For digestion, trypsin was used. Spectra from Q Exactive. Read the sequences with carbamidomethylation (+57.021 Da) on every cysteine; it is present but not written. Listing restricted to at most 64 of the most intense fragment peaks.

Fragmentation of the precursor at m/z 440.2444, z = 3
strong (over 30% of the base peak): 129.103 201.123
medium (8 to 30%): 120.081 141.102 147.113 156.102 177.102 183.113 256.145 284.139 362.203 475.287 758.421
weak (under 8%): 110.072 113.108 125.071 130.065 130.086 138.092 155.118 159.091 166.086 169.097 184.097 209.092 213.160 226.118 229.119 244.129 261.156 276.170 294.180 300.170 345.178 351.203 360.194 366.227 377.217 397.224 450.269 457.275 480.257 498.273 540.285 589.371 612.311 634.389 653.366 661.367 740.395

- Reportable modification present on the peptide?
  Modifications to report: none.

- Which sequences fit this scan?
  DLGFKPWLTNK (confidence 0.99)

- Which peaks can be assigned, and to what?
  120.081 = imm F, 129.103 = y1-18, 130.086 = y1-17, 147.113 = y1, 159.091 = imm W, 201.123 = a2, 229.119 = b2, 244.129 = y2-17, 256.145 = internal PW-28, 261.156 = y2, 276.170 = internal FK, 284.139 = internal PW, 300.170 = internal WL, 345.178 = y3-17, 362.203 = y3, 397.224 = internal PWL, 457.275 = y4-18, 475.287 = y4, 498.273 = internal PWLT, 612.311 = internal PWLTN, 661.367 = y5, 758.421 = y6

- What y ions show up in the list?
  y1, y2, y3, y4, y5 and y6.

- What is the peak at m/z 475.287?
  m/z 475.287: y4, the last 4 residues (LTNK), charge 1+.

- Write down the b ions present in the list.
  b2.